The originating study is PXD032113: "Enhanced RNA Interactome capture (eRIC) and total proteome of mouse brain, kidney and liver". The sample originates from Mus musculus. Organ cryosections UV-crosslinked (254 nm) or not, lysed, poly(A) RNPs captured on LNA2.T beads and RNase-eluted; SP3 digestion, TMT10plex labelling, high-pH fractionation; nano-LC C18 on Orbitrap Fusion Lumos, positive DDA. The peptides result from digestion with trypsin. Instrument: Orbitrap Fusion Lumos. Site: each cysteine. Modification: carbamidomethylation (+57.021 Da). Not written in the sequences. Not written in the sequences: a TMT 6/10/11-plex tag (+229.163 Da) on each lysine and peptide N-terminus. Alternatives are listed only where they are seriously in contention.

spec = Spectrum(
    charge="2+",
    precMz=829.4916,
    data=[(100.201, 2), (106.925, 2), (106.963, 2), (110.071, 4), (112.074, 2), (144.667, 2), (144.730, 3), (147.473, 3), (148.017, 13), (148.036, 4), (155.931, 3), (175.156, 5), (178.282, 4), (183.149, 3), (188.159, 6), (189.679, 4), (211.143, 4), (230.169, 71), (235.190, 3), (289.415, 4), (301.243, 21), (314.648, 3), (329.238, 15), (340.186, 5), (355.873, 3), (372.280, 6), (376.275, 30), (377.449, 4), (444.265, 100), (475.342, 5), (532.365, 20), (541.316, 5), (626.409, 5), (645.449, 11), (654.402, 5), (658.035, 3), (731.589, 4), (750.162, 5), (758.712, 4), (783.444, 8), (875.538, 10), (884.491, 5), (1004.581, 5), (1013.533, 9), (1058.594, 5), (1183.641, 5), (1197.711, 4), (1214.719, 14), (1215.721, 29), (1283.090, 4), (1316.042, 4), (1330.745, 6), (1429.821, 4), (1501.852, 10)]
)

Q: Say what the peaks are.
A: y1 at 376.275, y2 at 475.342, y3 at 532.365, y4 at 645.449, y6 at 875.538, y7 at 1004.581, y9 at 1214.719, b1 at 329.238, b2 at 444.265, b3 at 541.316, b4 at 654.402, b5 at 783.444, b6 at 884.491, b7 at 1013.533, b9 at 1183.641, a1 at 301.243, a4 at 626.409, internal-PL-CO at 183.149, internal-PL at 211.143, internal-PLE at 340.186, tag ion at 230.169

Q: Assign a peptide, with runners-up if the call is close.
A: VDPLETELGVK 99%

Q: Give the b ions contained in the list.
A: b1, b2, b3, b4, b5, b6, b7 and b9.

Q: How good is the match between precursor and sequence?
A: The computed m/z is 829.4925; the error is therefore -1.0 ppm.